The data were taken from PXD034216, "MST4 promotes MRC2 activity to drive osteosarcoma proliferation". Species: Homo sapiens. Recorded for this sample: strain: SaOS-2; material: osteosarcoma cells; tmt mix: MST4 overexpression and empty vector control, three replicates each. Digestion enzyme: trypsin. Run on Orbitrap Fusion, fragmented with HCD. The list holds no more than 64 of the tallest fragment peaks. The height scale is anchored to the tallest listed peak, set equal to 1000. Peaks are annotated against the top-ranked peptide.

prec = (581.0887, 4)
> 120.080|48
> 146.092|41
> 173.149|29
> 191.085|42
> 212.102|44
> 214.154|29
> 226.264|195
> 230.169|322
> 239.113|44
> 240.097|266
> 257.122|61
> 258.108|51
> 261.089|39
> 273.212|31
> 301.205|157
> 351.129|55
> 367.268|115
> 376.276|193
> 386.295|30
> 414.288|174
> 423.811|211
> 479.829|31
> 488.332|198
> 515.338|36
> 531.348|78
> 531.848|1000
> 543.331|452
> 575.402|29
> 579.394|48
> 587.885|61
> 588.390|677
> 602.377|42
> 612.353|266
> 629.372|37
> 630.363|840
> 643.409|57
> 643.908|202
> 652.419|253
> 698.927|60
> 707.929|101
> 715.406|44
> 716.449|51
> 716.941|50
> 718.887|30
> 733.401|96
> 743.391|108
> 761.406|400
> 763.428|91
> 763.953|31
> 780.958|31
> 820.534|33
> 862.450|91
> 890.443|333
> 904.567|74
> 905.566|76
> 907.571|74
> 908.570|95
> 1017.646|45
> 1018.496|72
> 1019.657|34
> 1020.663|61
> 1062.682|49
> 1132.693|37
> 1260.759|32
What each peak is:
mz,ion
376.276,y1+ +K(+229.16)
367.268,y2++ +K(+229.16)
423.811,y3++ +L
488.332,y4++ +E
1062.682,y5+ +S
531.848,y5++
588.390,y6++ +L
652.419,y7++ +Q
716.449,y8++ +Q
780.958,y9++ +E
301.205,b1+ +(+229.16)-A
414.288,b2+ +I
543.331,b3+ +E
630.363,b4+ +S
761.406,b5+ +M
890.443,b6+ +E
1018.496,b7+ +Q
643.409,y7-H2O++
643.908,y7-NH3++
707.929,y8-NH3++
612.353,b4-H2O+
743.391,b5-H2O+
273.212,a1+
386.295,a2+
515.338,a3+
862.450,a6+
240.097,int(EQ-H2O)
257.122,int(QQ)
258.108,int(EQ)
261.089,int(ME)
230.169,whole tag
Candidates:
1. (+229.16)-AIESMEQQLSELK(+229.16)K(+229.16) | 99%
Modifications: a TMT 6/10/11-plex tag on the N-terminus, a TMT 6/10/11-plex tag on K13 and a TMT 6/10/11-plex tag on K14
Formula: C93[13C]12H180N21[15N]3O31S
Calculated monoisotopic mass: 2320.3281 Da
Backbone bonds with an ion: 13 of 13
Source protein: Nucleoprotein TPR (TPR, P12270)
Protein positions: 1025-1038
Order not shown by the fragments: none